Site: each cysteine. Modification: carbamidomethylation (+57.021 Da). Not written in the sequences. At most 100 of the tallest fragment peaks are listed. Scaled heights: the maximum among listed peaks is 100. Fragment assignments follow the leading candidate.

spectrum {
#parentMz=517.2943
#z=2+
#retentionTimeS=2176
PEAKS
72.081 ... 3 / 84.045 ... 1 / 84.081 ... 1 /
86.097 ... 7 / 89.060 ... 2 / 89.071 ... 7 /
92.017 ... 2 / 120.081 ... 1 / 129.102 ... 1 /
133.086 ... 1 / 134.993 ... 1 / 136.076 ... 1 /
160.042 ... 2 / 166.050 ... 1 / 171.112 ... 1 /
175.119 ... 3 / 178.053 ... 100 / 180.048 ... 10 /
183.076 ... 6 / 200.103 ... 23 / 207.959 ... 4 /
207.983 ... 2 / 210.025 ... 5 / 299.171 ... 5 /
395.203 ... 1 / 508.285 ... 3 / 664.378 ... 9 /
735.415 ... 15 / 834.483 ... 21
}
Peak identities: y1 = 175.119, y3 = 395.203, y4 = 508.285, y6 = 664.378, y7 = 735.415, y8 = 834.483, b2 = 200.103, b3 = 299.171, b2-NH3 = 183.076, VA internal = 171.112, imm(V) = 72.081, imm(Q-NH3) = 84.045, imm(L/I) = 86.097, imm(Y) = 136.076
Peptide call: AQVAGVLGYR
Reliability: high
Modifications: none | Elemental formula: C46H76N14O13 | Calculated mass: 1032.5716 Da | Explained intensity: 42% | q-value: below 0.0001 | Protein match: 6-deoxyerythronolide-B synthase (RAM_03175, A0A9R0NRA2) | Location: 3342-3351 | Organism: Amycolatopsis mediterranei | Measured neutral mass: 1032.574 Da

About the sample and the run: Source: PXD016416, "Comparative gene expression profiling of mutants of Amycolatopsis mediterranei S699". Origin (species): Amycolatopsis mediterranei S699. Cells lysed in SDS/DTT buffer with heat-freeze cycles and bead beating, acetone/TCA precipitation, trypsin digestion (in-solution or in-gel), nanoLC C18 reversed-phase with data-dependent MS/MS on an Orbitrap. The sample: material: cells. For digestion, trypsin was used. The mass spectrometer used for acquisition was Q Exactive.